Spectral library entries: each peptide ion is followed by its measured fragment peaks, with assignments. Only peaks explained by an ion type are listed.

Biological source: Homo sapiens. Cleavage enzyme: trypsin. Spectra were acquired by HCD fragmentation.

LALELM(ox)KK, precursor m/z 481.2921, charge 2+
moz:129.102, intensity:16, assignment:y1-H2O
moz:130.086, intensity:6, assignment:y1-NH3
moz:147.113, intensity:12, assignment:y1
moz:157.133, intensity:82, assignment:a2
moz:185.128, intensity:81, assignment:b2
moz:215.139, intensity:11, assignment:internal-LE-CO
moz:243.134, intensity:14, assignment:internal-LE
moz:257.197, intensity:3, assignment:y2-H2O
moz:261.127, intensity:4, assignment:internal-LM(ox)
moz:275.208, intensity:11, assignment:y2
moz:276.138, intensity:8, assignment:internal-M(ox)K
moz:298.212, intensity:8, assignment:b3
moz:314.171, intensity:5, assignment:internal-ALE
moz:323.683, intensity:3, assignment:y5-H2O(2+)
moz:356.216, intensity:5, assignment:internal-LEL
moz:357.231, intensity:9, assignment:y6-CH4SO(2+)
moz:358.245, intensity:4, assignment:y3-CH4SO
moz:372.159, intensity:3, assignment:internal-ELM(ox)-H2O
moz:380.226, intensity:2, assignment:y6-H2O(2+)
moz:389.230, intensity:65, assignment:y6(2+)
moz:390.169, intensity:3, assignment:internal-ELM(ox)
moz:392.749, intensity:9, assignment:y7-CH4SO(2+)
moz:422.242, intensity:14, assignment:y3
moz:424.748, intensity:49, assignment:y7(2+)
moz:427.255, intensity:7, assignment:b4
moz:449.291, intensity:23, assignment:precursor-CH4SO(2+)
moz:471.329, intensity:12, assignment:y4-CH4SO
moz:472.776, intensity:5, assignment:precursor-NH3(2+)
moz:503.256, intensity:5, assignment:internal-LELM(ox)
moz:517.315, intensity:3, assignment:y4-H2O
moz:535.327, intensity:39, assignment:y4
moz:600.371, intensity:19, assignment:y5-CH4SO
moz:646.358, intensity:8, assignment:y5-H2O
moz:664.369, intensity:61, assignment:y5
moz:713.454, intensity:50, assignment:y6-CH4SO
moz:759.443, intensity:6, assignment:y6-H2O
moz:777.453, intensity:100, assignment:y6
moz:784.491, intensity:23, assignment:y7-CH4SO
moz:830.476, intensity:3, assignment:y7-H2O
moz:848.490, intensity:45, assignment:y7
Match probability: 99%

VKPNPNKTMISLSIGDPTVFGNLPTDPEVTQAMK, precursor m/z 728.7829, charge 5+
moz:120.082, intensity:40, assignment:immonium F
moz:129.103, intensity:69, assignment:y1-H2O
moz:130.087, intensity:10, assignment:y1-NH3
moz:147.113, intensity:13, assignment:y1
moz:171.113, intensity:17, assignment:internal-IG
moz:172.072, intensity:11, assignment:internal-GN
moz:173.129, intensity:12, assignment:internal-IS-CO
moz:181.098, intensity:34, assignment:internal-PT-H2O
moz:199.109, intensity:31, assignment:internal-PT
moz:201.124, intensity:11, assignment:internal-IS
moz:205.098, intensity:8, assignment:internal-FG
moz:212.104, intensity:14, assignment:internal-PN
moz:227.103, intensity:30, assignment:internal-PE
moz:228.171, intensity:21, assignment:b2
moz:278.154, intensity:11, assignment:y2
moz:285.157, intensity:7, assignment:internal-GNL
moz:296.125, intensity:44, assignment:internal-DPT-H2O
moz:301.151, intensity:8, assignment:internal-TQA
moz:314.135, intensity:52, assignment:internal-DPT
moz:319.141, intensity:47, assignment:internal-FGN
moz:326.172, intensity:10, assignment:internal-PEV
moz:349.192, intensity:18, assignment:y3
moz:373.174, intensity:9, assignment:internal-SIGD
moz:404.231, intensity:15, assignment:b11(3+)
moz:422.242, intensity:7, assignment:b4-NH3
moz:452.236, intensity:90, assignment:y8(2+)
moz:460.225, intensity:7, assignment:y4-NH3
moz:477.249, intensity:9, assignment:y4
moz:509.751, intensity:7, assignment:y9(2+)
moz:578.299, intensity:45, assignment:y5
moz:608.799, intensity:27, assignment:y11(2+)
moz:662.379, intensity:7, assignment:b12(2+)
moz:677.368, intensity:70, assignment:y6
moz:685.373, intensity:8, assignment:internal-PNKTMI
moz:696.890, intensity:9, assignment:b13-H2O(2+)
moz:705.898, intensity:14, assignment:b13(2+)
moz:753.425, intensity:7, assignment:b14-H2O(2+)
moz:806.409, intensity:25, assignment:y7
moz:848.460, intensity:41, assignment:b16(2+)
moz:903.464, intensity:100, assignment:y8
moz:938.508, intensity:32, assignment:b18-H2O(2+)
moz:947.514, intensity:9, assignment:b18(2+)
moz:997.046, intensity:9, assignment:b19(2+)
moz:1018.488, intensity:20, assignment:y9
moz:1119.544, intensity:9, assignment:y10
moz:1123.637, intensity:8, assignment:b10
moz:1198.573, intensity:16, assignment:y11-H2O
moz:1216.587, intensity:28, assignment:y11
Match probability: 99%

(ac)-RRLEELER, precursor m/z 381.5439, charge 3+
moz:112.088, intensity:12, assignment:immonium R-NH3
moz:158.093, intensity:7, assignment:y1-NH3
moz:175.120, intensity:90, assignment:y1
moz:304.164, intensity:50, assignment:y2
moz:417.248, intensity:59, assignment:y3
moz:528.280, intensity:46, assignment:y4-H2O
moz:546.292, intensity:100, assignment:y4
moz:597.340, intensity:36, assignment:b4
moz:657.321, intensity:35, assignment:y5-H2O
moz:675.331, intensity:12, assignment:y5
moz:726.388, intensity:12, assignment:b5
Match probability: 90%